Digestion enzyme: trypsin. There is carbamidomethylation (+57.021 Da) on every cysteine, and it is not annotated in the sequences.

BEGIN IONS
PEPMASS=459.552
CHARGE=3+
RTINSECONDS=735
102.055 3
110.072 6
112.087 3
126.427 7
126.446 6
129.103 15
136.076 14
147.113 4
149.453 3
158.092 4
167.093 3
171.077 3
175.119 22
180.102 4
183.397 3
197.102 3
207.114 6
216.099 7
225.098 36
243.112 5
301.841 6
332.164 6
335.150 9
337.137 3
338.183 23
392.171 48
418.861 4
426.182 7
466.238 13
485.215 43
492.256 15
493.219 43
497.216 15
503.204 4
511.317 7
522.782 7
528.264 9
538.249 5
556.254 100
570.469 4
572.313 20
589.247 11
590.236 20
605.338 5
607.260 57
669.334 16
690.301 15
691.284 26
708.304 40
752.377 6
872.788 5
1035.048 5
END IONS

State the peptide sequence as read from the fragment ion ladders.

The neutral mass calculated from the precursor m/z 459.552 and charge 3+ is 1375.634 Da.

y ladder, read from the C-terminal end, beginning with water plus a proton (19.018):
y1 175.119: +156.101 = R
y2 335.150: +160.031 = C(+57.02)
y3 392.171: +57.021 = G
y4 493.219: +101.048 = T
y5 607.260: +114.041 = N
y6 708.304: +101.044 = T
Difference between MH+ and the last y ion: 668.34 = an unassigned stretch

Starting from a proton (1.007), the b series reads from the N-terminus:
b2 225.098: +224.091 = perhaps H + S (order unknown)
b3 338.183: +113.085 = L/I
b4 485.215: +147.032 = M(+15.99)
b5 556.254: +71.039 = A
b6 669.334: +113.080 = L/I

The steps fix {224.091}LM(ox)ALTNTGCR, where a mass stands for residues that they leave open. I and L are not distinguished.

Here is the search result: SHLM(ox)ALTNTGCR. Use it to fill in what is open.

- SH: calculated 224.091, observed 224.091
Its calculated mass is 1375.634 Da, and the precursor gives 1375.634.

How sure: 99%
Annotated peaks:
b5 556.25
y5 607.26
y3 392.17
b4 485.22
y4 493.22
y6 708.30
b2 225.10
y6-NH3 691.28
b3 338.18
y1 175.12
y5-NH3 590.24
b6 669.33
y6-H2O 690.30
b5-CH4SO 492.26
y5-H2O 589.25
y2 335.15
int TN 216.10
b7-H2O 752.38
imm H 110.07
int LM(ox)A 332.16
b6-CH4SO 605.34
b4++ 243.11
b5-H2O 538.25
y1-NH3 158.09
a2 197.10
imm R-NH3 112.09